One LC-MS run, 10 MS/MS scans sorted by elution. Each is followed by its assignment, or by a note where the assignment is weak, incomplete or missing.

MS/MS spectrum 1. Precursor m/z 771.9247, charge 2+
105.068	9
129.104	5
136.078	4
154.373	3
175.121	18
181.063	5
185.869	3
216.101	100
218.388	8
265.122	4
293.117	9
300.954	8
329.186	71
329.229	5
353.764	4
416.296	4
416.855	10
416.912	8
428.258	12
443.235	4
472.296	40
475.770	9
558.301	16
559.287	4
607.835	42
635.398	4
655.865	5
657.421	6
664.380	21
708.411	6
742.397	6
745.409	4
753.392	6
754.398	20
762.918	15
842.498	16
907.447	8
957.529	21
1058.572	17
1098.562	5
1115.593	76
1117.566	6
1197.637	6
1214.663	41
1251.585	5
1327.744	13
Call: SQIVGTDANGKPVTR 99%
Explained intensity: 76% | Protein's organism: Leuconostoc gasicomitatum | Neutral mass: 1541.835 Da
Annotation:
y1+: 175.121
b2+: 216.101
b3+: 329.186
b4+: 428.258
y4+: 472.296
y11++: 558.301
y12++: 607.835
y13-NH3++: 655.865
y6+: 657.421
y13++: 664.380
parent-H2O++: 762.918
y8+: 842.498
y9+: 957.529
y10+: 1058.572
y11-NH3+: 1098.562
y11+: 1115.593
y12-NH3+: 1197.637
y12+: 1214.663
y13+: 1327.744

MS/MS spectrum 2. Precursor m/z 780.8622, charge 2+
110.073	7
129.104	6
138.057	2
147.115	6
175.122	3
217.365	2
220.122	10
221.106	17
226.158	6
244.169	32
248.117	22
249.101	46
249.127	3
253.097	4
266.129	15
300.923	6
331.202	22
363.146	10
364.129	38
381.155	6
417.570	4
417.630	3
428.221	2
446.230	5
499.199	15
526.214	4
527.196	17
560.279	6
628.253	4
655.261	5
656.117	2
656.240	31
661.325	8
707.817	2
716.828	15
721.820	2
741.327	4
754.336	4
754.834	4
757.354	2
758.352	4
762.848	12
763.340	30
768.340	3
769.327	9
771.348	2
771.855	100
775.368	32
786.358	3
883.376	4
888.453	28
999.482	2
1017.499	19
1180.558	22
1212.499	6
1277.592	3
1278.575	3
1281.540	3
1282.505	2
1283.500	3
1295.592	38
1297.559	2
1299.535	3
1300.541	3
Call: QHDYEINTNDSPK 99%
Explained intensity: 81% | Neutral mass: 1559.710 Da
Annotation:
imm(H): 110.073
y1-H2O+: 129.104
y1+: 147.115
y2-H2O+: 226.158
y2+: 244.169
b2-H2O+: 248.117
b2-NH3+: 249.101
int. HD: 253.097
b2+: 266.129
y3+: 331.202
b3-H2O+: 363.146
b3-NH3+: 364.129
b3+: 381.155
y4-H2O+: 428.221
y4+: 446.230
b4-H2O+: 526.214
b4-NH3+: 527.196
y5+: 560.279
b5-H2O+: 655.261
b5-NH3+: 656.240
y6+: 661.325
y12++: 716.828
y7-H2O+: 757.354
a6+: 758.352
b6-H2O+: 768.340
b6-NH3+: 769.327
parent-H2O++: 771.855
y7+: 775.368
b6+: 786.358
b7-NH3+: 883.376
y8+: 888.453
y9-H2O+: 999.482
y9+: 1017.499
y10+: 1180.558
b10-H2O+: 1212.499
y11-H2O+: 1277.592
y11-NH3+: 1278.575
y11+: 1295.592
b11-H2O+: 1299.535
b11-H2O+ isotope: 1300.541

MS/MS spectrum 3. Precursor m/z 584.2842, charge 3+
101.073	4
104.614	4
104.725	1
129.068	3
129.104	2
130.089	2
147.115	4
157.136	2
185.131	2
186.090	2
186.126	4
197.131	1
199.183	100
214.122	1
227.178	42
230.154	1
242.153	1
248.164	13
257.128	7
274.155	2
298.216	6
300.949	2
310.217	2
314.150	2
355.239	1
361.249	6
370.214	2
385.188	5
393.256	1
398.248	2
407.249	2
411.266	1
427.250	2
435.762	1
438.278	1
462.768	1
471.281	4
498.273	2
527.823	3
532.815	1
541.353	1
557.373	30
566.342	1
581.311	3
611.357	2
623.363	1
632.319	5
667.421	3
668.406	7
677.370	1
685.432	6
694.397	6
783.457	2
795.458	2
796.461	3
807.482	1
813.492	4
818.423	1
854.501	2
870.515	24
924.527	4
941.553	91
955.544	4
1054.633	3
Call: KGEMINMESVGNGQTR 55%; other 45%
Neutral mass: 1749.831 Da
Annotation:
b2+: 186.126
y6+: 632.319
y8+: 818.423

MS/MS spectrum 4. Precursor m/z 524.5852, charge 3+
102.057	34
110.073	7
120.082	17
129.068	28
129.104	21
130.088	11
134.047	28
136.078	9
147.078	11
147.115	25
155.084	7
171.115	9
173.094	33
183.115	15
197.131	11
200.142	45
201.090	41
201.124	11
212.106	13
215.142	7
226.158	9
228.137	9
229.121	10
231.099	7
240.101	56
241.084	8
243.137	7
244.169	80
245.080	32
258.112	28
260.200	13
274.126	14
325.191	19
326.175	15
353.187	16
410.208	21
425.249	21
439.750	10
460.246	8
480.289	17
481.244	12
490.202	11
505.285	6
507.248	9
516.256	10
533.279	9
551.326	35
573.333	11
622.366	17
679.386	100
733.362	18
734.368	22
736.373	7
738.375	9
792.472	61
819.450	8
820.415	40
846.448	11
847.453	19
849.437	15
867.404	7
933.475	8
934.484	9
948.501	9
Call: EGGHTVGAGTVTEIED 60%; other 40%
Neutral mass: 1570.734 Da
Annotation:
a1+: 102.057
imm(H): 110.073
y1+: 134.047
y2-H2O+: 245.080
b10+: 867.404

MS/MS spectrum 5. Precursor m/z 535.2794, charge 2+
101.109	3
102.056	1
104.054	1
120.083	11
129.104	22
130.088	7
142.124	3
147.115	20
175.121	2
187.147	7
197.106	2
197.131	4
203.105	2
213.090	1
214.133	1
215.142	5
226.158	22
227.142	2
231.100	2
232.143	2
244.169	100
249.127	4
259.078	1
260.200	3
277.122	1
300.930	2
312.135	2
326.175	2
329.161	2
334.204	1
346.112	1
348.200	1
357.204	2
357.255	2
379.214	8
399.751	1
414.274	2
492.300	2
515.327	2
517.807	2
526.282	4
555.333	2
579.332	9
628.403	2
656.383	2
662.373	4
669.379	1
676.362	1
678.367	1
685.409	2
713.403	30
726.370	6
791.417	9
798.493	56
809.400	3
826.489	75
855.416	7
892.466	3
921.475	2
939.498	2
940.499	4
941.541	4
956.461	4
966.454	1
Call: LTEM(ox)SLGFR 90%
Explained intensity: 17% | Protein's organism: Leuconostoc gelidum | Neutral mass: 1068.544 Da
Annotation:
imm(E): 102.056
imm(M): 104.054
imm(F): 120.083
y1+: 175.121
a2+: 187.147
b2-H2O+: 197.131
b2+: 215.142
b3-H2O+: 326.175
y3+: 379.214
y4+: 492.300
y5+: 579.332
y6-CH4SO+: 662.373
y6+: 726.370
y7-CH4SO+: 791.417
y7+: 855.416
y8-CH4SO+: 892.466
y8+: 956.461

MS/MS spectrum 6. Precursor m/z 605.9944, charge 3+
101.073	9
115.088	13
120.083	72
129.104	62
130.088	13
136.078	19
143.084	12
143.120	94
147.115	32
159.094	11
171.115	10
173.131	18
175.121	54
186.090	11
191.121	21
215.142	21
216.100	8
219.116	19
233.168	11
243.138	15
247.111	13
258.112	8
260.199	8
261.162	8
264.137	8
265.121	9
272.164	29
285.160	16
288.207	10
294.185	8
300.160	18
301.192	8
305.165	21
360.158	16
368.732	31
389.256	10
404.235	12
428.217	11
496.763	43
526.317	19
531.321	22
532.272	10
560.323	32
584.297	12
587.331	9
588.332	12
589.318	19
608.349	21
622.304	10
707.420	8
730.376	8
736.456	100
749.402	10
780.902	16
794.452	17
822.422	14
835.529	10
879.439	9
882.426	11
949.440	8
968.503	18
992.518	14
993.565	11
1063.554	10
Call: AALTGDKLENGWGSQIR 90%
Explained intensity: 13% | Neutral mass: 1814.961 Da
Annotation:
imm(Q): 101.073
a2+: 115.088
b2+: 143.084
imm(W): 159.094
y1+: 175.121
y2+: 288.207
y5+: 560.323
y13++: 730.376
y14++: 780.902

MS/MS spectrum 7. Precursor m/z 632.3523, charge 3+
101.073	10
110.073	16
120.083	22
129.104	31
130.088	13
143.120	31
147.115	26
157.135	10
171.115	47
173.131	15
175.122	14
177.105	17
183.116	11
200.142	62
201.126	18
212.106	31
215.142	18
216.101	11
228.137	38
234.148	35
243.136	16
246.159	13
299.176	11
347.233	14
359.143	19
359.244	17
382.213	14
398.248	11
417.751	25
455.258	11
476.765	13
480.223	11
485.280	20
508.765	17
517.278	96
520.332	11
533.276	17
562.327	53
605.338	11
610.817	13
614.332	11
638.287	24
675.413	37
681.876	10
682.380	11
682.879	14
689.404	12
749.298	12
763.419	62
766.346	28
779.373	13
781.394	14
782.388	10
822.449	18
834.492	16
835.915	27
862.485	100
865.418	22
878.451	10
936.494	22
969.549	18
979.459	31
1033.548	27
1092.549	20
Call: VGIIHENVPNM(ox)ISQISK 90%
Explained intensity: 54% | Neutral mass: 1894.035 Da
Annotation:
imm(Q): 101.073
imm(H): 110.073
a2+: 129.104
y1-NH3+: 130.088
y1+: 147.115
int. IS-CO: 173.131
int. IS-H2O: 183.116
int. IS: 201.126
int. PN: 212.106
int. SQ: 216.101
y2+: 234.148
y3+: 347.233
int. PNM(ox): 359.143
b7++: 382.213
int. HENV: 480.223
y9-CH4SO++: 485.280
y9-NH3++: 508.765
y9++: 517.278
b5+: 520.332
y5+: 562.327
b11++: 610.817
y6+: 675.413
b7+: 763.419
y7+: 822.449
a8+: 834.492
b8+: 862.485
y8+: 936.494
y9-CH4SO+: 969.549
y9+: 1033.548
Likely interfering peptide: VALNVQFDNDK (2+), giving b2+ 171.115, b4+ 398.248, y5+ 638.287, y6+ 766.346, y7+ 865.418, y8+ 979.459, y9+ 1092.549

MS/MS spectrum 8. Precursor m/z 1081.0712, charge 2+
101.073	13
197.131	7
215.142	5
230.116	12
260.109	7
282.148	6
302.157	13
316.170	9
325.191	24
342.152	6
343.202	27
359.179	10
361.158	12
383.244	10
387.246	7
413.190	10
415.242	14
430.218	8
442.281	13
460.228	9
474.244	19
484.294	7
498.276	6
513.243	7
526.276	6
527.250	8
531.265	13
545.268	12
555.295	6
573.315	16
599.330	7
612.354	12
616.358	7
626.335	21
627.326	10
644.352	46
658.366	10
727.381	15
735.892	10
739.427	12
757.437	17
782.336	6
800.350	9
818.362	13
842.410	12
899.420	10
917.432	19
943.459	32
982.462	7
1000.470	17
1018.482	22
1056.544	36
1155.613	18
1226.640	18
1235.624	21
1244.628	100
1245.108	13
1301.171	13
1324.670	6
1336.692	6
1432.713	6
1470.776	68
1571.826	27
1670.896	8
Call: TPEMHADNLEGIVAQIPGIR 60%; other 40%
Neutral mass: 2160.128 Da
Annotation:
y4+: 442.281

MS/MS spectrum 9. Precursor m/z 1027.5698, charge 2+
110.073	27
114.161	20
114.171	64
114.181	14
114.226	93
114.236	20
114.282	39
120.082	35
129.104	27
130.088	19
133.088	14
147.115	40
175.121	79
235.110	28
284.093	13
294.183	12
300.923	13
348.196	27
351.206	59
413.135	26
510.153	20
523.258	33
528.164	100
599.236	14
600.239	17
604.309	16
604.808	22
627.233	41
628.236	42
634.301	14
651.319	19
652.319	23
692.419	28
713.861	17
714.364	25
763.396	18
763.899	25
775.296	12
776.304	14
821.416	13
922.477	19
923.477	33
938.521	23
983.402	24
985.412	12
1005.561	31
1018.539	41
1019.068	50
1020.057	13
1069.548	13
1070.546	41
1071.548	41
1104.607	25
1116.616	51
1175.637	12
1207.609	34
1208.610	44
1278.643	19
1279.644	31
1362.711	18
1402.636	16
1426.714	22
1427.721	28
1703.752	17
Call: AYLFSSLRPTPELSFAVR 90%
Explained intensity: 19% | Neutral mass: 2053.125 Da
Annotation:
imm(F): 120.082
y1+: 175.121
b2+: 235.110
b3+: 348.196
b6-H2O+: 651.319
y6+: 692.419
b8+: 938.521
b9-NH3+: 1018.539
y10+: 1116.616
b12+: 1362.711

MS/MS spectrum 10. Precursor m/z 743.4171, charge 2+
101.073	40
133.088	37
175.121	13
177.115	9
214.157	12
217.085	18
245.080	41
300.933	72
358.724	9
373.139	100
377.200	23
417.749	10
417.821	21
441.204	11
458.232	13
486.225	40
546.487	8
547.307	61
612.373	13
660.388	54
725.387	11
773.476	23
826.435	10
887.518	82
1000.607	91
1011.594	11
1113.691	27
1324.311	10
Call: DEQILNLLGLAMR 99%
Explained intensity: 73% | Neutral mass: 1484.820 Da
Annotation:
imm(Q): 101.073
y1+: 175.121
a2+: 217.085
b2+: 245.080
b3+: 373.139
y3+: 377.200
a4+: 458.232
b4+: 486.225
y5+: 547.307
y6+: 660.388
y7+: 773.476
b7+: 826.435
y8+: 887.518
y9+: 1000.607
y10+: 1113.691

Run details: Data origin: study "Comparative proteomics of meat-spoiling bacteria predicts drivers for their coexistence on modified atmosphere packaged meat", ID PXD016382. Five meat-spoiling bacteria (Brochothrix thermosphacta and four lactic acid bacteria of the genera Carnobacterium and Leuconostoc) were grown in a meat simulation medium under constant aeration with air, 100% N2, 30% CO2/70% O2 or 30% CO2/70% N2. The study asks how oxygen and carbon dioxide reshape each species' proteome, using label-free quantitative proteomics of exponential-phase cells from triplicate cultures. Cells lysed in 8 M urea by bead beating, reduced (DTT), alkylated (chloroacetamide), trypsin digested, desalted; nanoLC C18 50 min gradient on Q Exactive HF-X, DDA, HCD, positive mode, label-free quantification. Conditions of this sample: material: bacterial cells; medium: meat simulation medium; time: exponential growth phase. Protein digestion was performed with trypsin. Tandem mass spectra were obtained on Q Exactive HF-X by means of HCD fragmentation.